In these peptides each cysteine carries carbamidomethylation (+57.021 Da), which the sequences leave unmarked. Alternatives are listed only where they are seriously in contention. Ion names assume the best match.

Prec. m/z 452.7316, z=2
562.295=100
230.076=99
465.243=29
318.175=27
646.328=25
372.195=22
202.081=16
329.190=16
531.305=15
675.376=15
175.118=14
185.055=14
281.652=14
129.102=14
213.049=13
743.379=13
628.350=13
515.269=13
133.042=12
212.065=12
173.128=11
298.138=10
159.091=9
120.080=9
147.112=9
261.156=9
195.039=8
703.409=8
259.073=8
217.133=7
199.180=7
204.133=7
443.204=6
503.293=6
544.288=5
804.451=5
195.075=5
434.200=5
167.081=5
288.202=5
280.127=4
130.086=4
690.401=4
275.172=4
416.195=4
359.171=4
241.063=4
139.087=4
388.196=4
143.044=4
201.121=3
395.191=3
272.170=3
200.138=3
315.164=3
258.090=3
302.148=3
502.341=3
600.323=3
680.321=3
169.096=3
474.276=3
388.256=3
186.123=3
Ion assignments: {"120.080": "imm. F", "129.102": "y1-H2O", "130.086": "y1-NH3", "147.112": "y1", "186.123": "y2-H2O", "202.081": "a2", "204.133": "y2", "212.065": "b2-H2O", "213.049": "b2-NH3", "230.076": "b2", "261.156": "y3", "281.652": "y6²⁺", "302.148": "internal PFG", "315.164": "a3", "318.175": "y4", "359.171": "internal PFGG", "465.243": "y5", "562.295": "y6", "675.376": "y7"}
Possible peptides:
* DNLPFGGGK, secure, 99%
Modified residues: none; Formula: C40H61N11O13; Calculated monoisotopic mass: 903.4450 Da; Precursor error: +4.0 ppm; Cleavages seen: 7 of 8; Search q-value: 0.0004; Residues the ladder does not order: D1-N2

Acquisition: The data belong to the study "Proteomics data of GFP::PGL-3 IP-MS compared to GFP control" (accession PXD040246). Origin (species): Caenorhabditis elegans. Experimental condition: material: embryos; treatment: heat stress (26 °C); extract: GFP-Trap immunoprecipitation. Digest: trypsin. Fragment spectra were generated by HCD and measured on Orbitrap Exploris 480.